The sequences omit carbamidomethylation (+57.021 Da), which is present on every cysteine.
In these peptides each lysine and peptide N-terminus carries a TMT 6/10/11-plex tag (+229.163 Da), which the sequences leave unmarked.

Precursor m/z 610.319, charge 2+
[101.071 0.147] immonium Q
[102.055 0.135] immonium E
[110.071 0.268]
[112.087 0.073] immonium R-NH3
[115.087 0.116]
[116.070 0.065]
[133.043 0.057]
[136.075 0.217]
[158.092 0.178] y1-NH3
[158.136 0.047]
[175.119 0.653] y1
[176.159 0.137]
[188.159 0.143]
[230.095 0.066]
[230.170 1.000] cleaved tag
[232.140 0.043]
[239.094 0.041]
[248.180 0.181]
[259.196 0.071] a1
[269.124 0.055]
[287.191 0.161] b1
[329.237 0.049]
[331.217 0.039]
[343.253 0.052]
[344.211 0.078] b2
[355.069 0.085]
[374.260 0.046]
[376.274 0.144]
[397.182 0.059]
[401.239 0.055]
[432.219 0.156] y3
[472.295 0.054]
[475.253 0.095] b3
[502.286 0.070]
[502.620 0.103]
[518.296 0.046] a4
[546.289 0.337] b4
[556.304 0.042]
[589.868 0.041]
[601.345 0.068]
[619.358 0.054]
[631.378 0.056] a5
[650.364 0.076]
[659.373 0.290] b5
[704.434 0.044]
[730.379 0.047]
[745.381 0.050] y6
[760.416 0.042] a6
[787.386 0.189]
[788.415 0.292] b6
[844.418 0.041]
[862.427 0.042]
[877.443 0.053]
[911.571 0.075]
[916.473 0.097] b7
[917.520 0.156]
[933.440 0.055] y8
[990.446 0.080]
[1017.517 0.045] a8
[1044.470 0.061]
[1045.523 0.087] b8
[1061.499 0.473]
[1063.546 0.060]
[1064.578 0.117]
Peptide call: GGMALEQER
How sure: 99%
Formula: C47[13C]4H87N14[15N]O17S | Calculated mass: 1218.6230 Da | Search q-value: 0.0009 | Taxon: Nematostella vectensis | Neutral mass: 1218.623 Da

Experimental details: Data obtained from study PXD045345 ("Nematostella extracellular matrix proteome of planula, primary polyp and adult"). The sample derives from Nematostella vectensis. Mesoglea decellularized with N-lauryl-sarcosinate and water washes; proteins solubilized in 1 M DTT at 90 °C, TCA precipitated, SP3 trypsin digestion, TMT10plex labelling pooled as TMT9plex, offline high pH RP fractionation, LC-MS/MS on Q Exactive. Sample details: material: decellularized mesoglea (extracellular matrix). Enzyme: trypsin. Mass spectrometer used: Q Exactive.